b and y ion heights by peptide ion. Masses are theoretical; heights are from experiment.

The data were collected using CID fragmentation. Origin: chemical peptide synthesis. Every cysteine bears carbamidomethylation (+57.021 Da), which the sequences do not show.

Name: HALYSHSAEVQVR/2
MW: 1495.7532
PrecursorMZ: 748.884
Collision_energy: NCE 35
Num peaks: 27
274.187 5 y2+
322.187 19 b3+
402.246 9 y3+
463.246 5 y8++
485.251 28 b4+
501.314 42 y4+
506.762 5 y9++
572.283 19 b5+
588.294 9 y10++
612.294 7 b11++
630.357 9 y5+
644.836 67 y11++
680.354 53 y12++
701.394 40 y6+
709.342 30 b6+
788.426 60 y7+
796.374 12 b7+
867.411 5 b8+
925.485 58 y8+
996.453 26 b9+
1012.517 91 y9+
1095.522 9 b10+
1175.580 100 y10+
1223.580 7 b11+
1288.664 79 y11+
1322.649 9 b12+
1359.702 2 y12+

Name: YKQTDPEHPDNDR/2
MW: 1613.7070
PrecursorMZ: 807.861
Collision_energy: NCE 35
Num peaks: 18
292.166 3 b2+
404.189 4 y3+
420.224 8 b3+
490.215 5 y8++
521.272 4 b4+
616.269 41 y5+
636.299 48 b5+
720.805 3 b12++
726.329 10 y12++
733.352 2 b6+
753.327 19 y6+
862.394 8 b7+
979.423 100 y8+
999.453 25 b8+
1195.497 7 y10+
1211.533 8 b10+
1323.556 2 y11+
1440.603 5 b12+

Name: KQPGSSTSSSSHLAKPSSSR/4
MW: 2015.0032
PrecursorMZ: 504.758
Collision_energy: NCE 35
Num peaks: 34
257.161 5 b2+
267.138 6 y5++
328.186 2 y9+++
366.704 2 y7++
386.207 2 y11+++
415.218 3 y12+++
423.246 2 y8++
436.215 2 y4+
444.229 9 y13+++
477.911 4 y14+++
491.775 11 y9++
495.255 2 b15+++
498.267 4 b5+
533.268 10 y5+
535.291 5 y10++
535.932 1 y16+++
554.940 2 y17+++
578.807 15 y11++
585.299 2 b6+
586.271 2 b12++
587.290 100 y18+++
622.323 22 y12++
629.977 5 y19+++
642.813 3 b13++
665.839 26 y13++
678.331 5 b14++
686.347 4 b7+
716.363 6 y14++
732.400 1 y7+
742.379 4 b15++
759.879 2 y15++
773.379 1 b8+
803.395 2 y16++
831.906 1 y17++

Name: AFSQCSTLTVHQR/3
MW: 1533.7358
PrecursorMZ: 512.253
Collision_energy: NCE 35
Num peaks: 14
219.113 9 b2+
220.622 1 y3++
270.156 2 y4++
306.145 1 b3+
427.746 7 y7++
434.203 29 b4+
440.236 3 y3+
471.262 4 y8++
539.305 1 y4+
551.277 12 y9++
615.306 4 y10++
640.353 1 y5+
658.822 100 y11++
732.357 2 y12++

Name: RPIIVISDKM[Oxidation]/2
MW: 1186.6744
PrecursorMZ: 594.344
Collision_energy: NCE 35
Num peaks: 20
254.161 3 b2+
294.148 14 y2+
367.245 4 b3+
409.175 6 y3+
447.774 3 b8++
467.768 1 y8++
480.329 19 b4+
496.207 18 y4+
511.821 19 b9++
516.294 3 y9++
579.398 35 b5+
609.291 7 y5+
692.482 71 b6+
708.360 6 y6+
779.514 33 b7+
821.444 3 y7+
894.541 100 b8+
934.528 3 y8+
1022.636 50 b9+
1031.581 6 y9+

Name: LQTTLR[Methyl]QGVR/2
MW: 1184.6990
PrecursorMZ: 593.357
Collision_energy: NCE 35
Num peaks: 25
175.119 20 y1+
242.150 31 b2+
274.187 4 y2+
315.196 5 y5++
331.209 19 y3+
343.198 13 b3+
364.227 2 b6++
371.738 9 y6++
422.262 12 y7++
428.256 4 b7++
444.245 8 b4+
456.767 2 b8++
459.267 55 y4+
472.785 17 y8++
506.301 7 b9++
536.815 18 y9++
557.329 8 b5+
629.384 3 y5+
727.446 22 b6+
742.468 3 y6+
843.516 7 y7+
855.505 12 b7+
912.526 11 b8+
944.564 6 y8+
1011.595 100 b9+

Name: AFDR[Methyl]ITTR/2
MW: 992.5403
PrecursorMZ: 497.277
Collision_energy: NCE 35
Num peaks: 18
175.119 16 y1+
219.113 3 b2+
245.653 1 y4++
276.167 3 y2+
309.174 5 b5++
330.711 100 y5++
334.140 2 b3+
359.698 2 b6++
377.214 12 y3+
388.225 7 y6++
410.222 2 b7++
461.759 2 y7++
490.298 25 y4+
504.257 4 b4+
617.341 7 b5+
718.388 10 b6+
775.442 8 y6+
819.436 25 b7+